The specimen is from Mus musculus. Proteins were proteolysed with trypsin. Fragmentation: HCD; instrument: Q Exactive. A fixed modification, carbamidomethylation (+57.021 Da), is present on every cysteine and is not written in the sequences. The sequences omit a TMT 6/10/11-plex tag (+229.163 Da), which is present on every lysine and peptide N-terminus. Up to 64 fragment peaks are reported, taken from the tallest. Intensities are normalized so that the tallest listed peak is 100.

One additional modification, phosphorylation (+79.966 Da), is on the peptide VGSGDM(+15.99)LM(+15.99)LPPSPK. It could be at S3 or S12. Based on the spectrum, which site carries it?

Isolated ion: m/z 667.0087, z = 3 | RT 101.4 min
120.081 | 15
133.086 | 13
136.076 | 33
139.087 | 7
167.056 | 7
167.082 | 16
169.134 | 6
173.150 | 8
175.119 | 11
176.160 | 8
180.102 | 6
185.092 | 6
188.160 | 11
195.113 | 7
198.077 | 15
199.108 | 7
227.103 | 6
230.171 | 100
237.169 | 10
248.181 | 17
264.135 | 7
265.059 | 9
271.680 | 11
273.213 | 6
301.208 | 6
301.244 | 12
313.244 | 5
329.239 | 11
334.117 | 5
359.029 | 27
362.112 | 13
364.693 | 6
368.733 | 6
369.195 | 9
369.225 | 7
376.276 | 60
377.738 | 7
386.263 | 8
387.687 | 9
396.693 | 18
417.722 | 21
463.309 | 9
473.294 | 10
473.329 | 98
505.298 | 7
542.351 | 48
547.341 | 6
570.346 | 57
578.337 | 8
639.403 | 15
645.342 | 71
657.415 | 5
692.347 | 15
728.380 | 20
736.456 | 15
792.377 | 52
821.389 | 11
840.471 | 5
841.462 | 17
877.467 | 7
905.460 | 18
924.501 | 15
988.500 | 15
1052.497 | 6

So it is S12: VGSGDM(+15.99)LM(+15.99)LPPS(+79.97)PK. Agreement with y5^2 at 417.722, b5 at 645.342 and b6 at 792.377 is found for S12 but not for S3.

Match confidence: 0.99
Assignments: 195.113 is internal PP, 230.171 is cleaved tag, 237.169 is y2^2, 265.059 is internal PS(+79.97), 271.680 is y3-H3PO4^2, 301.244 is a1, 329.239 is b1, 362.112 is internal PPS(+79.97), 368.733 is y5-H3PO4^2, 369.195 is y4^2, 376.276 is y1, 386.263 is b2, 417.722 is y5^2, 473.294 is b3, 473.329 is y2, 542.351 is y3-H3PO4, 639.403 is y4-H3PO4, 645.342 is b5, 728.380 is b6-CH4SO, 736.456 is y5-H3PO4, 792.377 is b6, 841.462 is b7-CH4SO, 877.467 is a7, 905.460 is b7, 988.500 is b8-CH4SO, 1052.497 is b8